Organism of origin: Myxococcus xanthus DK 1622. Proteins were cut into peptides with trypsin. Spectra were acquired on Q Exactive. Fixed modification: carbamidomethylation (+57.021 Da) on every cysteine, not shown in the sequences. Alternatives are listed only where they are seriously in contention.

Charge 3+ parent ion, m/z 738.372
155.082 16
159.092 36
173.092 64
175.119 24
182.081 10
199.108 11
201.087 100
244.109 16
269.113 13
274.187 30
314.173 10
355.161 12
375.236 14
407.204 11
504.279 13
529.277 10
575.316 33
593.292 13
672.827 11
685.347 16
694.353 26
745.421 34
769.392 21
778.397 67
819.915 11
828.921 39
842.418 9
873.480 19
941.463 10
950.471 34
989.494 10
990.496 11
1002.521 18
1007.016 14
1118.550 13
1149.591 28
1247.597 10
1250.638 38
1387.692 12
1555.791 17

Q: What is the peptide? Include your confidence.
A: AELGWTPAHTFEQGLAETVR, firm, 99%

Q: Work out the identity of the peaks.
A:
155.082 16 ?
159.092 36 imm(W)
173.092 64 a2
175.119 24 y1
182.081 10 ?
199.108 11 int. TP
201.087 100 b2
244.109 16 int. GW
269.113 13 ?
274.187 30 y2
314.173 10 b3
355.161 12 ?
375.236 14 y3
407.204 11 int. TPAH
504.279 13 y4
529.277 10 ?
575.316 33 y5
593.292 13 ?
672.827 11 ?
685.347 16 y12-H2O^2
694.353 26 y12^2
745.421 34 y7
769.392 21 y14-H2O^2
778.397 67 y14^2
819.915 11 ?
828.921 39 y15^2
842.418 9 ?
873.480 19 y8
941.463 10 y17-H2O^2
950.471 34 y17^2
989.494 10 ?
990.496 11 ?
1002.521 18 y9
1007.016 14 y18^2
1118.550 13 ?
1149.591 28 y10
1247.597 10 ?
1250.638 38 y11
1387.692 12 y12
1555.791 17 y14

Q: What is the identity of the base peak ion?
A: The ion observed at m/z 201.087 is b2. It represents the first 2 residues (AE), charge 1+.

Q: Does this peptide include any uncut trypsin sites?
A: No site was missed.